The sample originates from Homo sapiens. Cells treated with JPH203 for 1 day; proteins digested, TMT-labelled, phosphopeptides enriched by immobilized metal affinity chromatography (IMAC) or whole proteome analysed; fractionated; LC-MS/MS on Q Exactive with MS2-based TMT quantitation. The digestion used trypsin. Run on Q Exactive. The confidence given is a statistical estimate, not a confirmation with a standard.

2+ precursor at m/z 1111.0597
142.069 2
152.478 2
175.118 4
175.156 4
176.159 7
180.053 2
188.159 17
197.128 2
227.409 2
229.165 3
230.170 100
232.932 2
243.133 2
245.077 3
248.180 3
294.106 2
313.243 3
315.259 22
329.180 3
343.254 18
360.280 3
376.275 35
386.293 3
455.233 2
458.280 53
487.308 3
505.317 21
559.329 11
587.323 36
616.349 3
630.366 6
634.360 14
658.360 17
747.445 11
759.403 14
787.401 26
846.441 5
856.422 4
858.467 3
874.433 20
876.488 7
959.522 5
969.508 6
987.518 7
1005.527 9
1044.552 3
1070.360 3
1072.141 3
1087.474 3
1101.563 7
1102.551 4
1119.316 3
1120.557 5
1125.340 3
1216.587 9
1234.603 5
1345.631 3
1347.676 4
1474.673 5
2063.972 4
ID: (tmt)-IDEAESLNDEELEEK(tmt)
Confidence: confident
Modifications: a TMT 6/10/11-plex tag on the N-terminus and a TMT 6/10/11-plex tag on K15; Formula: C88[13C]8H155N19[15N]2O38; Theoretical neutral mass: 2220.1051 Da; Share of listed intensity explained: 84%; Bonds covered: 14 of 14; Precursor neutral mass: 2220.105 Da
Fragment assignments: y1 (376.275), y2 (505.317), y3 (634.360), y4 (747.445), y5 (876.488), y6 (1005.527), y7 (1120.557), y8 (1234.603), y9 (1347.676), b1 (343.254), b2 (458.280), b3 (587.323), b4 (658.360), b5 (787.401), b6 (874.433), b7 (987.518), b8 (1101.563), b9 (1216.587), b10 (1345.631), b11 (1474.673), y2-H2O (487.308), y3-H2O (616.349), b6-H2O (856.422), b7-H2O (969.508), a1 (315.259), a3 (559.329), a4 (630.366), a5 (759.403), a6 (846.441), a7 (959.522), prec-NH3^2 (1102.551), internal-EL (243.133), internal-DE (245.077), whole tag (230.170)